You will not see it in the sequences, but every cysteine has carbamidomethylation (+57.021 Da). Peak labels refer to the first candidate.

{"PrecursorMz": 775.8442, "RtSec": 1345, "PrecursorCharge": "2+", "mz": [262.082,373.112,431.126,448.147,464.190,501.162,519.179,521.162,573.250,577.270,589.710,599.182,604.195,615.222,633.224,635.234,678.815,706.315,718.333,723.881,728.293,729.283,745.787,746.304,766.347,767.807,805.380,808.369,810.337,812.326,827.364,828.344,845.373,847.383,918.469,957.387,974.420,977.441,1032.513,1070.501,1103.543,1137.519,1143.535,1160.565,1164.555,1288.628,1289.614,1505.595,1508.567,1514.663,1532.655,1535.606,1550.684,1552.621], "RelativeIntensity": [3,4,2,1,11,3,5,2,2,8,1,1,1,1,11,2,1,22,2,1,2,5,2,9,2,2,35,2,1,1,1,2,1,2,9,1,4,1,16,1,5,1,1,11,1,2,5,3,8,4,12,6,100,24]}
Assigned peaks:
  1550.684 p+
  805.380 y(6)+
  706.315 y(5)+
  1032.513 y(8)+
  1160.565 y(10)+
  633.224 b(6)+
  464.190 y(3)+
  746.304 b(7)+
  918.469 y(7)+
  577.270 y(4)+
  1289.614 y(11)+
  729.283 b(7)-NH3+
  519.179 b(5)+
  1103.543 y(9)+
  373.112 b(3)-H2O+
  974.420 b(9)+
  262.082 b(2)+
  828.344 b(8)-NH3+
  728.293 b(7)-H2O+
  827.364 b(8)-H2O+
  615.222 b(6)-H2O+
  957.387 b(9)-NH3+
  448.147 b(4)+
  1143.535 y(10)-NH3+
  845.373 b(8)+
Plausible peptides: {"CTEGANIVEICER": 0.99}
Chemical formula: C61H103N19O24S2
Precursor mass error: -8.1 ppm
Intensity explained: 74%
Bonds covered: 9 of 12
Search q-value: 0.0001
Source protein: Peptidase M24 domain-containing protein (PDIGIT_LOCUS8047, A0A9W4XVT3)
Residues: 110-122
Species: Periconia digitata
Precursor neutral mass: 1549.674 Da
Order not shown by the fragments: C1-T2, C11-R13

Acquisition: The specimen is from Periconia digitata. Sample details: strain: Y3 (CNCM I-4278); material: mycelium. Digestion protease: trypsin. Recorded on timsTOF Pro.